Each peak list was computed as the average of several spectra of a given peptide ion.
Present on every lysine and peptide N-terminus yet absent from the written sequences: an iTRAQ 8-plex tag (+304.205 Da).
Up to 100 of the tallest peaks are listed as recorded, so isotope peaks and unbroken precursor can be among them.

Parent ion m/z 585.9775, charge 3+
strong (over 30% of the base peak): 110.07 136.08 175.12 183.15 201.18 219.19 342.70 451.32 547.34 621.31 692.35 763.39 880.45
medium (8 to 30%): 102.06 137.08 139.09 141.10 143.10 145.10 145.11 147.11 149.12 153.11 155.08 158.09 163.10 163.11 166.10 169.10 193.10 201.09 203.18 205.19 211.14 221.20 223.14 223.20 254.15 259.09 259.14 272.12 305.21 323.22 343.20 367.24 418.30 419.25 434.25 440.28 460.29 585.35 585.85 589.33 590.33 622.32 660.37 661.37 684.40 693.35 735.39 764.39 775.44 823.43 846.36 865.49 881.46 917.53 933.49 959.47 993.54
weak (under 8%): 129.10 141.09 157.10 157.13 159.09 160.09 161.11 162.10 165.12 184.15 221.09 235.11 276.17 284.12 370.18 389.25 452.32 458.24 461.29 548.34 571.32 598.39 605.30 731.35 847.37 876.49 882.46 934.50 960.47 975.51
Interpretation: NSDAALGYAEALTR
Confidence in the match: high, 99%
Modifications: only the fixed ones; Molecular formula: C68[13C]7H122N21[15N]O26; Calculated mass: 1754.9106 Da; Matched intensity: 41%; Bond coverage: 12 of 13; From protein: Cytochrome c-type biogenesis protein CcmH (ccmH, P0ABM9); Organism: Escherichia coli
Explained peaks: 102.06 = E immonium; 136.08 = Y immonium; 137.08 = Y immonium isotope; 158.09 = y1-NH3; 175.12 = y1; 259.14 = y2-NH3; 272.12 = AEA internal; 276.17 = y2; 305.21 = tag ion; 389.25 = y3; 419.25 = b1; 460.29 = y4; 461.29 = y4 isotope; 571.32 = y5-H2O; 589.33 = y5; 590.33 = y5 isotope; 621.31 = b3; 622.32 = b3 isotope; 660.37 = y6; 661.37 = y6 isotope; 692.35 = b4; 693.35 = b4 isotope; 735.39 = a5; 763.39 = b5; 764.39 = b5 isotope; 823.43 = y7; 876.49 = b6; 880.45 = y8; 881.46 = y8 isotope; 882.46 = y8 2nd isotope; 933.49 = b7; 934.50 = b7 isotope; 993.54 = y9

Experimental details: Species: Escherichia coli. Ion dissociation was performed by HCD.